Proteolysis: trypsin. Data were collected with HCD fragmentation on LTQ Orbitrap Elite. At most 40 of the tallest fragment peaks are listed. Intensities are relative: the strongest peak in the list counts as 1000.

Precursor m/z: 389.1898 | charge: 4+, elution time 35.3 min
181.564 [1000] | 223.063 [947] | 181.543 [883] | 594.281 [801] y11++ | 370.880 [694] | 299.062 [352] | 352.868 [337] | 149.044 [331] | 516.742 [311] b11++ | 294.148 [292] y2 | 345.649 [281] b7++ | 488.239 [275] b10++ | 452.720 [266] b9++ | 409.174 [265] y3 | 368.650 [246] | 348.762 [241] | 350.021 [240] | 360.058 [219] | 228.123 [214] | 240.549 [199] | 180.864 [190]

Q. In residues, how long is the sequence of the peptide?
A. It contains 15 residues.

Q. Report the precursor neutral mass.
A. 1552.730 Da, from (m/z − 1.00728) × 4.

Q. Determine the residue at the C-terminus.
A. Residue: lysine (K).

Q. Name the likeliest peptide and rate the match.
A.
1) AAHSEGHITAGLDM[Oxidation]K (99%)

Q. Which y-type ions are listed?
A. y2, y3 and y11.

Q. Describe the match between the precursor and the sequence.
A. We calculate m/z 389.1899, so the error is -0.2 ppm.

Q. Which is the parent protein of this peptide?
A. T-complex protein 1 subunit beta (Cct2, P80314), residues 467 to 481.

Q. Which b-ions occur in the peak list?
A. b7, b9, b10 and b11.